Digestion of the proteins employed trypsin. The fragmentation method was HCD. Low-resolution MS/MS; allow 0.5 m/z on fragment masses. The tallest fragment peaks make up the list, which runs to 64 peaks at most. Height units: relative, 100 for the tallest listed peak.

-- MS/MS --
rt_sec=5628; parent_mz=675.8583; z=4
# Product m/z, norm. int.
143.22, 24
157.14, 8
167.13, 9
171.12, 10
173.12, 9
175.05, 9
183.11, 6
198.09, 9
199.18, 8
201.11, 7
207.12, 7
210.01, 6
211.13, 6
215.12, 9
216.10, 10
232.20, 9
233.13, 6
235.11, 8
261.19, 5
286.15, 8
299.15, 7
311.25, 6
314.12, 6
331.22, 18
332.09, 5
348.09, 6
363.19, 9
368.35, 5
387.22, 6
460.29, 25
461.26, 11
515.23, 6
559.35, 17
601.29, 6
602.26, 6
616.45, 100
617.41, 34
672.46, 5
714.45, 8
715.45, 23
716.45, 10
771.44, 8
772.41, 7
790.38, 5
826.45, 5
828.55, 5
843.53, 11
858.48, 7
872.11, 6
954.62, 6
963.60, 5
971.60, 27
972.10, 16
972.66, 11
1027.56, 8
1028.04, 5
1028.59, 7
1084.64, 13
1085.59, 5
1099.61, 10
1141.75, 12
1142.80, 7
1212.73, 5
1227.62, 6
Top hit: GIQSFLLSIYNEH[+57.0215]GIQQVGVEVGR
Estimated probability: 50%
Runners-up: GIQSFLLSIYNE[+57.0215]HGIQQVGVEVGR, probability 20%
Precursor neutral mass: 2699.404 Da
Peak annotations, taking the likeliest candidate:
- 175.05: y1 +R
- 232.20: y2 +G
- 331.22: y3 +V
- 460.29: y4 +E
- 559.35: y5 +V
- 616.45: y6 +G
- 715.45: y7 +V
- 843.53: y8 +Q
- 971.60: y9 +Q
- 1084.64: y10 +I
- 1141.75: y11 +G
- 1028.04: y18(2+)
- 171.12: b2 +GI
- 299.15: b3 +Q
- 157.14: y1-H2O
- 215.12: y2-NH3
- 314.12: y3-NH3
- 826.45: y8-NH3
- 954.62: y9-NH3
- 515.23: b5-H2O
- 828.55: b8-H2O
- 771.44: b13-H2O(2+)
- 143.22: a2
- 617.41: y6 iso1
- 716.45: y7 iso1
- 1085.59: y10 iso1
- 1142.80: y11 iso1